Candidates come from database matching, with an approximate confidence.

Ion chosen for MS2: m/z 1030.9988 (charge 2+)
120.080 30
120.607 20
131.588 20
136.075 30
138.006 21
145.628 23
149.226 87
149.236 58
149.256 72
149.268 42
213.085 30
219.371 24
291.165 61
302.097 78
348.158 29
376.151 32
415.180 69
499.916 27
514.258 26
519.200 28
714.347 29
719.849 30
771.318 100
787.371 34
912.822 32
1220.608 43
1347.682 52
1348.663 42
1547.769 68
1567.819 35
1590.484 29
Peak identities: y3 291.165; b3 302.097; b4 415.180; b5 514.258; y12 1347.682; y14 1547.769
Proposed peptide: N(deam)GELVEASWDEALELISGK (70%) or N(deam)GELVEASWDEAIELISGK (10%) or something unlisted (20%)

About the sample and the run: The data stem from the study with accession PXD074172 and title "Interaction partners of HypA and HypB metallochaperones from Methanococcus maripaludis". The sample was prepared from Methanococcus maripaludis. Recorded for this sample: material: Strep-Tactin affinity-purified protein complexes. Cleaved with trypsin. The measurements were made on Orbitrap Fusion Lumos.